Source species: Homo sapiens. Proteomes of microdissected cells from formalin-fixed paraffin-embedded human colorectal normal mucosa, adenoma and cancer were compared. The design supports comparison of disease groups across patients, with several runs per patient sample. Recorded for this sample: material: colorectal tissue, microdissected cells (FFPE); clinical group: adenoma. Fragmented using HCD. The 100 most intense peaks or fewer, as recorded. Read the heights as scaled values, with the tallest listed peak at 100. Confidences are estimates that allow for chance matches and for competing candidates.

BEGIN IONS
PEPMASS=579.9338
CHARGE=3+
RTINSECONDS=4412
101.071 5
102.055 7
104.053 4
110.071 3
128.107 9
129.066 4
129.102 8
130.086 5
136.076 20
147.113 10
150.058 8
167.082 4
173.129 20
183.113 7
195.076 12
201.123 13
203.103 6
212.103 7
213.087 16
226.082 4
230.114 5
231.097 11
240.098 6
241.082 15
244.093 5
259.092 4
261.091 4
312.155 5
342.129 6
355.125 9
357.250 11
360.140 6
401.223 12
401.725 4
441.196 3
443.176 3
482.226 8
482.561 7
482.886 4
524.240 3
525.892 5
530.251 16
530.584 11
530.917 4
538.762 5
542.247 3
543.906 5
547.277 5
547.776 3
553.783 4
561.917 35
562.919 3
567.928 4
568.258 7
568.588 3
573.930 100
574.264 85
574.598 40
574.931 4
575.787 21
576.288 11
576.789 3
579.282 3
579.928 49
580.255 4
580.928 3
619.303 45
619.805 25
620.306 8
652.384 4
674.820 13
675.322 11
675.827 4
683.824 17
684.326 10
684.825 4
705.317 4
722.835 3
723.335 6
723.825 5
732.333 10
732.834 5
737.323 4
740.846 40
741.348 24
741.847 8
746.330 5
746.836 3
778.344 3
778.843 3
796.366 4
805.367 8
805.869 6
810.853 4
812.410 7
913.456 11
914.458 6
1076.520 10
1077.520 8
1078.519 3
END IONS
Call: QENESGYERRPLEM [99%]
Monoisotopic mass: 1736.7788 Da
Precursor error: +0.4 ppm
Intensity explained: 62%
Bond coverage: 8 of 13
Neutral mass: 1736.780 Da
Order taken from the database: Y7-E8, R9-E13
Ion assignments:
101.071,a1
102.055,immonium E
104.053,immonium M
136.076,immonium Y
150.058,y1
226.082,internal EN-H2O
230.114,a2
240.098,b2-H2O
241.082,b2-NH3
244.093,internal EN
261.091,y2-H2O
355.125,b3-NH3
401.223,y6++
401.725,y6++ M+1
538.762,y8-NH3++
547.277,y8++
547.776,y8++ M+1
573.930,precursor-H2O+++
574.264,precursor-H2O+++ M+1
574.598,precursor-H2O+++ M+2
574.931,precursor-H2O+++ M+3
575.787,y9++
576.288,y9++ M+1
576.789,y9++ M+2
619.303,y10++
619.805,y10++ M+1
620.306,y10++ M+2
674.820,y11-H2O++
675.322,y11-H2O++ M+1
675.827,y11-H2O++ M+2
683.824,y11++
684.326,y11++ M+1
684.825,y11++ M+2
732.333,y12-NH3++
732.834,y12-NH3++ M+1
740.846,y12++
741.348,y12++ M+1
741.847,y12++ M+2
796.366,y13-H2O++
805.367,y13++
805.869,y13++ M+1
913.456,y7-NH3
914.458,y7-NH3 M+1
1076.520,y8-NH3
1077.520,y8-NH3 M+1
1078.519,y8-NH3 M+2